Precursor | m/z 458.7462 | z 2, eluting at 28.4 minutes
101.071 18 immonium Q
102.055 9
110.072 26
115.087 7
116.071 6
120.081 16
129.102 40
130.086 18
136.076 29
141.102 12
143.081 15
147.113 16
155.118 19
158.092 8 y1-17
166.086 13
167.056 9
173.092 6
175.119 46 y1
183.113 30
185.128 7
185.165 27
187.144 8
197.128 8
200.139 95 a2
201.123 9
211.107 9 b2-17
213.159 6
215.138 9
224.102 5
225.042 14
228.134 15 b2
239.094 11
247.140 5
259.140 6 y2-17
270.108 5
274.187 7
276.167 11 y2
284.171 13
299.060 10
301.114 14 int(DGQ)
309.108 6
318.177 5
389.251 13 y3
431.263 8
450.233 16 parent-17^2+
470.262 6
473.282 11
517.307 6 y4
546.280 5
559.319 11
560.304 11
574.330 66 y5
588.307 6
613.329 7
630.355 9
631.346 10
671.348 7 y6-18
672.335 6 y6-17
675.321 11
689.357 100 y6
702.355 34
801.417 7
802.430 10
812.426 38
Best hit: NLDGQITR
ID confidence: 0.99
Mods: none; Chemical formula: C37H65N13O14; Calculated mass: 915.4774 Da; Mass error: +0.5 ppm; Matched intensity: 42%; Bond coverage: 6 of 7; From protein: Retrovirus-related Gag polyprotein from transposon 297 (gag, P20828); Location: 65-72; Protein's organism: Drosophila melanogaster; Order not shown by the fragments: N1-L2

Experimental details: Sample organism: Drosophila melanogaster. The proteins had been digested by trypsin. The mass spectrometer used was Q Exactive, with HCD as the fragmentation method.